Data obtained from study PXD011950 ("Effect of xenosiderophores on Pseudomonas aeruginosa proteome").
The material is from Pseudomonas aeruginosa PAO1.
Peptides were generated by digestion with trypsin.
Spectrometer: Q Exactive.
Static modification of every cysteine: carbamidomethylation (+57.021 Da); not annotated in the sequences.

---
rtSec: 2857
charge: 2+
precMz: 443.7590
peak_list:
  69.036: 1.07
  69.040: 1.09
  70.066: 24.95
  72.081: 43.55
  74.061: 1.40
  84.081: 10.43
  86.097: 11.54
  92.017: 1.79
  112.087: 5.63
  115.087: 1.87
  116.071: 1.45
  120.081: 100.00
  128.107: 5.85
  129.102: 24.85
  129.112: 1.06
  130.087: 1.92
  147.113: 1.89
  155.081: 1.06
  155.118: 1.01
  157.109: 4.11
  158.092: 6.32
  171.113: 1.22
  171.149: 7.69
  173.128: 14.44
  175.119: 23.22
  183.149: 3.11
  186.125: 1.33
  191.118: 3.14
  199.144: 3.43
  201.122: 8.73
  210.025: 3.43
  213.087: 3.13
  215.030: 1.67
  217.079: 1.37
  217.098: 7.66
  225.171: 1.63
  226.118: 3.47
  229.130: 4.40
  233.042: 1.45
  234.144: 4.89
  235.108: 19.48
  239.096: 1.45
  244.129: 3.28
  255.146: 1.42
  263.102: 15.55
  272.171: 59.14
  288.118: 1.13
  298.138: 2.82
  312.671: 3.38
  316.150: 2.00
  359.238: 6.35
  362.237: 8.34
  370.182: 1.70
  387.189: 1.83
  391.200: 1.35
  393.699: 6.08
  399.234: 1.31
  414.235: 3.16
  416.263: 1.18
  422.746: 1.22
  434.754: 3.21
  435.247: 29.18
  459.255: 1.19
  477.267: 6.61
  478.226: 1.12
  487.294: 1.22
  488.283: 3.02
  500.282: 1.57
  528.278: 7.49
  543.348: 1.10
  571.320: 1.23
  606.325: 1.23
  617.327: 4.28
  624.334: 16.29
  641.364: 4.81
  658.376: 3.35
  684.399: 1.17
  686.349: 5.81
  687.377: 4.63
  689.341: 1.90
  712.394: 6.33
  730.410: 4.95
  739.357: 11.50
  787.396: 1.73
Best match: RIEELAR (tentative, 50%); or RIEEIAR (tentative, 50%)
Neutral mass: 885.503 Da
Fragment matches for the first candidate: 435.25 [prec-NH3(2+)], 175.12 [y1], 624.33 [b5-NH3], 86.10 [imm. L/I], 528.28 [b4], 359.24 [y3], 712.39 [b6], 158.09 [y1-NH3], 112.09 [imm. R-NH3], 730.41 [y6], 641.36 [b5], 229.13 [y2-NH3], 617.33 [y5], 157.11 [y1-H2O], 312.67 [b5-NH3(2+)], 434.75 [prec-H2O(2+)], 488.28 [y4], 500.28 [a4], 399.23 [b3], 684.40 [a6], 129.11 [a1]